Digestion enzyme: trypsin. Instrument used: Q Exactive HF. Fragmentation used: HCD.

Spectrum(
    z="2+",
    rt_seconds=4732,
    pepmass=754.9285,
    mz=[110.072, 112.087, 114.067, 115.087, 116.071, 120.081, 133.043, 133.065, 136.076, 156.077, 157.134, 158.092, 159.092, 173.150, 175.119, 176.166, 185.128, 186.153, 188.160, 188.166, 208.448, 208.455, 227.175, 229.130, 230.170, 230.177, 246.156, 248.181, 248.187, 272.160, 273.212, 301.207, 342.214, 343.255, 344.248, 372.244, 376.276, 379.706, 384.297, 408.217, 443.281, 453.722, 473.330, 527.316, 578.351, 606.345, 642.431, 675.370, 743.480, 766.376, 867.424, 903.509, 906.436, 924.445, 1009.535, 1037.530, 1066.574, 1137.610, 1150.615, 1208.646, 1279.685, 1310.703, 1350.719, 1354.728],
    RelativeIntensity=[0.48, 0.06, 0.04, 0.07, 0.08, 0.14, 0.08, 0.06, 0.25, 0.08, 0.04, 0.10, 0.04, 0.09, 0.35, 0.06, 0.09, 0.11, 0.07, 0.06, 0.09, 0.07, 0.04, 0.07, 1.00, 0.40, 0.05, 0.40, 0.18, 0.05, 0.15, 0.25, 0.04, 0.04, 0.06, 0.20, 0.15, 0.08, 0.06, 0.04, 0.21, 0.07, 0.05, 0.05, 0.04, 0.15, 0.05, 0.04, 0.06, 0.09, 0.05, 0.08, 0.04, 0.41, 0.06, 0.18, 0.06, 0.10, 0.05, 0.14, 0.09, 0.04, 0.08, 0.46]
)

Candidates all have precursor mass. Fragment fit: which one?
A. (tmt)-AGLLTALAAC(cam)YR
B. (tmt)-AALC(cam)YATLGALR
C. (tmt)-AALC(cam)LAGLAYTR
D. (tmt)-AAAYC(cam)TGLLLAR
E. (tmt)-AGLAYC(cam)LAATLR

Option D.

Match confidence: 99%
Peaks accounted for: imm(R-NH3) at 112.087; imm(C(cam)) at 133.043; imm(Y) at 136.076; y1-NH3 at 158.092; y1 at 175.119; y2-NH3 at 229.130; whole tag at 230.170; y2 at 246.156; int TGL at 272.160; a1 at 273.212; b1 at 301.207; y3-NH3 at 342.214; a2 at 344.248; b2 at 372.244; b3 at 443.281; a4 at 578.351; b4 at 606.345; y6 at 642.431; y7 at 743.480; b5 at 766.376; b6 at 867.424; y8 at 903.509; b7-H2O at 906.436; b7 at 924.445; a8 at 1009.535; b8 at 1037.530; y9 at 1066.574; y10 at 1137.610; b9 at 1150.615; y11 at 1208.646